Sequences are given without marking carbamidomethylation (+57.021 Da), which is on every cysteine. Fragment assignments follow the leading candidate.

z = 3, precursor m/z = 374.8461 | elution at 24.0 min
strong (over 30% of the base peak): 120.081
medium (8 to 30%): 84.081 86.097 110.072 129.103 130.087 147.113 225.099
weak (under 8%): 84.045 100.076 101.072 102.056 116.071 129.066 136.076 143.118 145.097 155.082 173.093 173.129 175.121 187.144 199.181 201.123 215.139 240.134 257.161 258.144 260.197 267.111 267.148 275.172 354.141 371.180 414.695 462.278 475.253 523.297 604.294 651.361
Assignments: 147.113 y1 +K, 275.172 y2 +Q, 475.253 y4 +AE, 604.294 y5 +E, 371.180 y6^2+ +H, 414.695 y7^2+ +S, 129.103 y1-H2O, 130.087 y1-NH3, 257.161 y2-H2O, 258.144 y2-NH3, 267.148 a2, 225.099 int(SH), 267.111 int(HE), 354.141 int(SHE), 84.045 immonium E-H2O, 84.081 immonium K-NH3, 101.072 immonium Q, 102.056 immonium E, 110.072 immonium H, 120.081 immonium F
Peptide call: FFSHEAEQK
Reliability: 0.99
Elemental formula: C51H71N13O16
Theoretical neutral mass: 1121.5142 Da
Backbone bonds with an ion: 6 of 8
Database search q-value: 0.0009
Source protein: Large ribosomal subunit protein uL15 (rpl-27a, Q9BKU5)
Residues: 125-133
Species: Caenorhabditis elegans

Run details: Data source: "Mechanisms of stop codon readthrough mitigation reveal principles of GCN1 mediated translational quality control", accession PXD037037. Organisms in this study: Caenorhabditis elegans and Homo sapiens. Proteolysis was carried out with trypsin. The peptide ions were fragmented by HCD; the mass spectrometer was Q Exactive HF.